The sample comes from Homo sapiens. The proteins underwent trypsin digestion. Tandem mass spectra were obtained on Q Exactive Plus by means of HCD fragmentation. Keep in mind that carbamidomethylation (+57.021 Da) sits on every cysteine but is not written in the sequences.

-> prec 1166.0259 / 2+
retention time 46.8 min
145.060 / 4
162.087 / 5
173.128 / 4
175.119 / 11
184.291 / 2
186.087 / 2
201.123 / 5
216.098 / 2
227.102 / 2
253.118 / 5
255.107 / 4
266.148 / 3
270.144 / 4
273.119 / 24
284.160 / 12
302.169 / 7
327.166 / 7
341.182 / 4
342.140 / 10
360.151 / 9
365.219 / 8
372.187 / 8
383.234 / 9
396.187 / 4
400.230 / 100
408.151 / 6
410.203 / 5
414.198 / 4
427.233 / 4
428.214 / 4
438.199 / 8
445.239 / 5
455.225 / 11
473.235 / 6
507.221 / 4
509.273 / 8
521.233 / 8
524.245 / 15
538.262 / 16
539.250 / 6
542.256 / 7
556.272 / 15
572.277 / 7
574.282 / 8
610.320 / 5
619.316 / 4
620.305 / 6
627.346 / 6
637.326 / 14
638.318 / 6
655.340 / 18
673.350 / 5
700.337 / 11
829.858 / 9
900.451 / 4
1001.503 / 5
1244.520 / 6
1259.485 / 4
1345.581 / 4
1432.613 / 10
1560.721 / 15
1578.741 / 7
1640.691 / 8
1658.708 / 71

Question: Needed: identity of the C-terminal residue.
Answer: Residue: arginine (R).

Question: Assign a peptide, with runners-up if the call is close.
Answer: SGQSLTVPESTY(ph)TSIQGDPQR [90%]; or SGQSLTVPEST(ph)YTSIQGDPQR [5%]

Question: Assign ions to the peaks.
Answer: y1 +R 175.119 | y3 +PQ 400.230 | y5 +GD 572.277 | y6 +Q 700.337 | y8 +SI 900.451 | y9 +T 1001.503 | y10 +Y(ph) 1244.520 | y11 +T 1345.581 | y12 +S 1432.613 | y14 +PE 1658.708 | y14++ 829.858 | b2 +SG 145.060 | b3 +Q 273.119 | b4 +S 360.151 | b5 +L 473.235 | b6 +T 574.282 | b7 +V 673.350 | y14-H2O 1640.691 | b3-H2O 255.107 | b4-H2O 342.140 | b5-H2O 455.225 | b6-H2O 556.272 | b7-H2O 655.340 | a5 445.239 | internal-SL-CO 173.128 | internal-GQ 186.087 | internal-SL 201.123 | internal-QS 216.098 | internal-PE 227.102 | internal-SLT-H2O 284.160 | internal-SLT 302.169 | internal-IQGD 414.198

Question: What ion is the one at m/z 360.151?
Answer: At m/z 360.151 the ion is b4, which denotes the first 4 residues (SGQS), charge 1+.

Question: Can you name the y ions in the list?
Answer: y1, y3, y5, y6, y8, y9, y10, y11, y12 and y14.

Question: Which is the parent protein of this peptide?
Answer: Phosphoprotein associated with glycosphingolipid-enriched microdomains 1 (PAG1, Q9NWQ8), residues 330 to 350.

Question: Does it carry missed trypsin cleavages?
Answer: No.